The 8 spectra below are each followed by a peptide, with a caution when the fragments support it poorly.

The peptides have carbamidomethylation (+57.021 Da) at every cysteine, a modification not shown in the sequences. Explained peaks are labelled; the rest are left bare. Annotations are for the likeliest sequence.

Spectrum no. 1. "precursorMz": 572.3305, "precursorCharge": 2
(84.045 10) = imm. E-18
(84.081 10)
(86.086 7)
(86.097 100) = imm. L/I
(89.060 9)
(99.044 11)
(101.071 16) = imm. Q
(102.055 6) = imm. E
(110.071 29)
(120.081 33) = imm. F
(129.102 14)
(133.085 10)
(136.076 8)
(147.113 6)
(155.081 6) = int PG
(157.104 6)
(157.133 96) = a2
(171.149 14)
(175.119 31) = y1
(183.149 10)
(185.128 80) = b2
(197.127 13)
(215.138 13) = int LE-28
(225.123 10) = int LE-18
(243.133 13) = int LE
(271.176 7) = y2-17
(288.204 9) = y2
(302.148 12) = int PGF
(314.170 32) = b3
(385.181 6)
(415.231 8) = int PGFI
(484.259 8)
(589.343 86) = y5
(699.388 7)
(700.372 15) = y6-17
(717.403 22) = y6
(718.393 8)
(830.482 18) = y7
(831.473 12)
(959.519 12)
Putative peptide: ALEIQPGFIR
Confidence: 99%
Modifications: none; Theoretical neutral mass: 1142.6448 Da; Precursor error: +1.4 ppm; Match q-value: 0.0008

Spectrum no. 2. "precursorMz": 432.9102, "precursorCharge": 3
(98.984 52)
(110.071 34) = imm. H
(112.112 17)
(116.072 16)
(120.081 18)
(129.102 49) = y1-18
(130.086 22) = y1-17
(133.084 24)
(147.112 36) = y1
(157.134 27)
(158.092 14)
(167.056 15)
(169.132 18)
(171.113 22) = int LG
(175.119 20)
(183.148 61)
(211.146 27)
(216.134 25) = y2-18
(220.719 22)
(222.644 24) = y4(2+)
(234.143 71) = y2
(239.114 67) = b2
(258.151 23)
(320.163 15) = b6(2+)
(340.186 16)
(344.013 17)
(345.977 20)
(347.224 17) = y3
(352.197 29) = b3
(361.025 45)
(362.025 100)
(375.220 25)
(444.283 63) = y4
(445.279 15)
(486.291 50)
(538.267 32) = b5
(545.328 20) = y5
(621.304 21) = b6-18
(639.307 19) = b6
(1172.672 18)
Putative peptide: THLGETLTPLSK
Confidence: 99%
Modifications: none; Theoretical neutral mass: 1295.7085 Da; Precursor error: +0.2 ppm; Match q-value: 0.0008

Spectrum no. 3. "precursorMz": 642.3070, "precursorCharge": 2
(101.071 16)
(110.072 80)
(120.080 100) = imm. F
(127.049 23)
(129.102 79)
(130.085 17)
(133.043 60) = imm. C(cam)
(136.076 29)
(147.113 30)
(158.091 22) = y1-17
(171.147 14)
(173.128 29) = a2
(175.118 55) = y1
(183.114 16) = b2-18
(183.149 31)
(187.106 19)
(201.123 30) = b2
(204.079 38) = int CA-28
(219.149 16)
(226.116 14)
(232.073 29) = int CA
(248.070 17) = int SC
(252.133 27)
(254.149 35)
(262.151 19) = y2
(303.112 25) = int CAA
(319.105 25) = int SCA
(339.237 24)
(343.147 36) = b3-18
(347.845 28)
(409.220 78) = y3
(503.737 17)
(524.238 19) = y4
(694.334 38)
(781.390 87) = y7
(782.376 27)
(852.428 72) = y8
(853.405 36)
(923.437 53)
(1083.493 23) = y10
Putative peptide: LSCAASGIDFSR
Confidence: 99%
Modifications: only the fixed ones; Theoretical neutral mass: 1282.5976 Da; Precursor error: +1.4 ppm; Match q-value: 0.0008

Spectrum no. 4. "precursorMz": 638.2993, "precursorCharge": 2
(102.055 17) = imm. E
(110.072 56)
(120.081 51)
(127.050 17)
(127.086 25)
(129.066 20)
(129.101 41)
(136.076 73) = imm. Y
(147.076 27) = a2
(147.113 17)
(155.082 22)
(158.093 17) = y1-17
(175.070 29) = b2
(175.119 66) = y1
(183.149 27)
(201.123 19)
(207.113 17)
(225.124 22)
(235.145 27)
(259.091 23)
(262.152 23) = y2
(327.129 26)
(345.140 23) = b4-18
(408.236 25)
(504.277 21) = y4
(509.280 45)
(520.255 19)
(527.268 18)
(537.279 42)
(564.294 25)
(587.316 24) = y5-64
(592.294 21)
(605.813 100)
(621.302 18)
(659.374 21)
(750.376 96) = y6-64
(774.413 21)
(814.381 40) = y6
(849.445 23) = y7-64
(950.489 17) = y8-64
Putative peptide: SSSTVYM[Oxidation]ELSR
Confidence: 99%
Modifications: oxidation on M7; Theoretical neutral mass: 1274.5813 Da; Precursor error: +2.2 ppm; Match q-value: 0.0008

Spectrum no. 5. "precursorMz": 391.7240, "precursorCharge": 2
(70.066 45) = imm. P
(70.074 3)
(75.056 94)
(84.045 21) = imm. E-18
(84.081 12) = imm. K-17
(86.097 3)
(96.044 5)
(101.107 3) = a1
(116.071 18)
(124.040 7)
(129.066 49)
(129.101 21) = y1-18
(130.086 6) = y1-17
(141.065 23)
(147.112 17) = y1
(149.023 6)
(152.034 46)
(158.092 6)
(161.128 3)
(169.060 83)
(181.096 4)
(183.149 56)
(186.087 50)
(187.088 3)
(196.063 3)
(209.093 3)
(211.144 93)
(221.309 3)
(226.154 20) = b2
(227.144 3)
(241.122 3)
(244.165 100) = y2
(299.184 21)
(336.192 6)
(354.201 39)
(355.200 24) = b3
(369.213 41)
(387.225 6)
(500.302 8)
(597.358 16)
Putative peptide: KPEPSPK
Confidence: 80%

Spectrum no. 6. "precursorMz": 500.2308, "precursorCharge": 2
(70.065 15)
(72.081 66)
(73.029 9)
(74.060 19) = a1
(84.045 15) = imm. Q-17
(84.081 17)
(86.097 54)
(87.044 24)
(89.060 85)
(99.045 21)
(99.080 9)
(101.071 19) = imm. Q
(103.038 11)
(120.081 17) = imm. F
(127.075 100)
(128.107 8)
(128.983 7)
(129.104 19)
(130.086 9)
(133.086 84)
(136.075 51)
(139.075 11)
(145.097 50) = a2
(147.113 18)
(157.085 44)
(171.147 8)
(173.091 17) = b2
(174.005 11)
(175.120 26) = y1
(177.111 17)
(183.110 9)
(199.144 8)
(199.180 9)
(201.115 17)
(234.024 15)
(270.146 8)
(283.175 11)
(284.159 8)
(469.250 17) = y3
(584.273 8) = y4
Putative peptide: TADQDFFR
Confidence: 50%

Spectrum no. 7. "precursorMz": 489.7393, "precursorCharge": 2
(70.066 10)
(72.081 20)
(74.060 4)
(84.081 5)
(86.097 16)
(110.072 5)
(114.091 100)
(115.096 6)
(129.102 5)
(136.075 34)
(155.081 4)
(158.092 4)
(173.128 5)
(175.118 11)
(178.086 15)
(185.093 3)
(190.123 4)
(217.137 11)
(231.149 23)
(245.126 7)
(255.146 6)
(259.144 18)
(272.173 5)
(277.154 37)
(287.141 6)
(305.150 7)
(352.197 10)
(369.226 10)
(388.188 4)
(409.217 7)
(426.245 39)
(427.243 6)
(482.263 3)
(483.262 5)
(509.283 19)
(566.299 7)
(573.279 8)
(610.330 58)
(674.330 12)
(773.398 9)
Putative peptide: unknown

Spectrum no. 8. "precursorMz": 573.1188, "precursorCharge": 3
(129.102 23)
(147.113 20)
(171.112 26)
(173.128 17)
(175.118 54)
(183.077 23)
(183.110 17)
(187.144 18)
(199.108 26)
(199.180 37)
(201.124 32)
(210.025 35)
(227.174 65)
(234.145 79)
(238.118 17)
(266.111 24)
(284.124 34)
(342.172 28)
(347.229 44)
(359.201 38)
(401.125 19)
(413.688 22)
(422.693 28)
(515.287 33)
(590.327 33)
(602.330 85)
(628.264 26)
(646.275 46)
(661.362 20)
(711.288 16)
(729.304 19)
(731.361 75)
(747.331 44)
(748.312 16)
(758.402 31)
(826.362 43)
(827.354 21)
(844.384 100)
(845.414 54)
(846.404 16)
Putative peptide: no peptide assigned

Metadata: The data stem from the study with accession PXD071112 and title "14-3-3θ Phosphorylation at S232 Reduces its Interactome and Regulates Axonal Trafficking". organism=Mus musculus. Digestion protease: trypsin. Fragment spectra were generated by HCD and measured on LTQ Orbitrap Velos.